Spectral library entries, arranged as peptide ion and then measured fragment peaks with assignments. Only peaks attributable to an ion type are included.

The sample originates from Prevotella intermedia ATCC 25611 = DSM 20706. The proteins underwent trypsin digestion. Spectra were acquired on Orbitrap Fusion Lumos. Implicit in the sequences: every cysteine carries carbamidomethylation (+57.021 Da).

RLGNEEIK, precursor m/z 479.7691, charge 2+
84.044/3 (immonium E-H2O)
84.080/16 (immonium K-NH3)
86.096/75 (immonium L/I)
87.055/3 (immonium N)
102.055/20 (immonium E)
129.102/45 (y1-H2O)
130.086/30 (y1-NH3)
147.113/57 (y1)
242.186/3 (y2-H2O)
260.197/24 (y2)
285.653/3 (b5^2)
341.664/3 (b6-NH3^2)
371.228/3 (y3-H2O)
441.256/8 (b4)
471.257/7 (precursor-NH3^2)
542.304/5 (a5)
553.272/3 (b5-NH3)
570.299/33 (b5)
614.314/3 (y5-H2O)
671.346/25 (a6)
682.318/8 (b6-NH3)
699.341/100 (b6)
784.430/18 (a7)
812.424/18 (b7)
Certainty: near certain, 99%

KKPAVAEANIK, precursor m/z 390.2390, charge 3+
84.080/70 (immonium K-NH3)
86.096/39 (immonium L/I)
102.054/14 (immonium E)
129.102/95 (b2^2)
130.086/54 (y1-NH3)
147.113/100 (y1)
240.170/72 (b2-NH3)
257.197/10 (b2)
260.197/36 (y2)
268.166/18 (int(PAV))
297.120/11 (int(EAN-H2O))
315.130/21 (int(EAN))
374.240/10 (y3)
386.167/16 (int(AEAN))
425.287/12 (b4)
445.276/32 (y4)
574.319/33 (y5)
645.356/40 (y6)
Certainty: near certain, 99%

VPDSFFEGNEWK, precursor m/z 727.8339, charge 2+
102.055/9 (immonium E)
120.081/51 (immonium F)
129.102/62 (y1-H2O)
130.086/20 (y1-NH3)
147.113/41 (y1)
159.092/42 (immonium W)
169.133/42 (a2)
185.092/33 (int(PD-CO))
197.128/29 (b2)
213.087/81 (int(PD))
235.108/9 (int(SF))
282.109/16 (int(PDS-H2O))
300.119/54 (int(PDS))
301.115/9 (int(EGN))
312.155/14 (b3)
333.193/54 (y2)
399.187/10 (b4)
444.225/10 (y3-H2O)
447.188/18 (int(PDSF))
455.214/9 (y7^2)
462.236/10 (y3)
594.256/12 (int(PDSFF))
633.300/62 (y5)
669.295/23 (y11-H2O^2)
678.300/80 (y11^2)
723.299/10 (int(PDSFFE))
762.342/60 (y6)
909.411/100 (y7)
1056.479/39 (y8)
1143.512/72 (y9)
1241.517/9 (y10-NH3)
1258.538/76 (y10)
1355.589/22 (y11)
Certainty: near certain, 99%